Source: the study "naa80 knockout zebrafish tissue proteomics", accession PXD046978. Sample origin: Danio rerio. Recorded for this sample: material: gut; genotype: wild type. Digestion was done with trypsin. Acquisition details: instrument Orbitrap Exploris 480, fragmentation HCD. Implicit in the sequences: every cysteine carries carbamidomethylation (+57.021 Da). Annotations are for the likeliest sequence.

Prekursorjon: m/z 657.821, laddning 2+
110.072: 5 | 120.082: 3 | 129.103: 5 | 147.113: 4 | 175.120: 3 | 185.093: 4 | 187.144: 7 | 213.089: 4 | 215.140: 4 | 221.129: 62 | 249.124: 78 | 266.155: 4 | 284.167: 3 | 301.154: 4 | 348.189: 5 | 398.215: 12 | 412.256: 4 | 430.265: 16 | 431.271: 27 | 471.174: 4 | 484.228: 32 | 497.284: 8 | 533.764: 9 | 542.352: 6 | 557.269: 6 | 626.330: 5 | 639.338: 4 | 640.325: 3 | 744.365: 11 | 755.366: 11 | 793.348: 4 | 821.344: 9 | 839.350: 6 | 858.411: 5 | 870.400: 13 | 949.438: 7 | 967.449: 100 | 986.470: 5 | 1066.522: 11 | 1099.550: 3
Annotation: 147.113 [y1] | 284.167 [y2] | 398.215 [y4] | 497.284 [y5] | 626.330 [y6] | 755.366 [y7] | 870.400 [y8] | 967.449 [y9] | 484.228 [y9++] | 1066.522 [y10] | 533.764 [y10++] | 249.124 [b2] | 348.189 [b3] | 129.103 [y1-H2O] | 949.438 [y9-H2O] | 221.129 [a2] | 185.093 [PD-CO internal] | 213.089 [PD internal] | 471.174 [PDEE internal] | 110.072 [immonium H] | 120.082 [immonium F]
Leading candidate: TFVPDEEVGGHK, probability 0.99
Modified residues: none
Explained intensity: 75%
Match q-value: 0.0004
Protein: Aminoacylase-1 isoform X1 (acy1, A0AC58IDX9)
Neutral mass: 1313.627 Da
Cleavage: one end was not made by the enzyme
Stretches of unproven order: T1-F2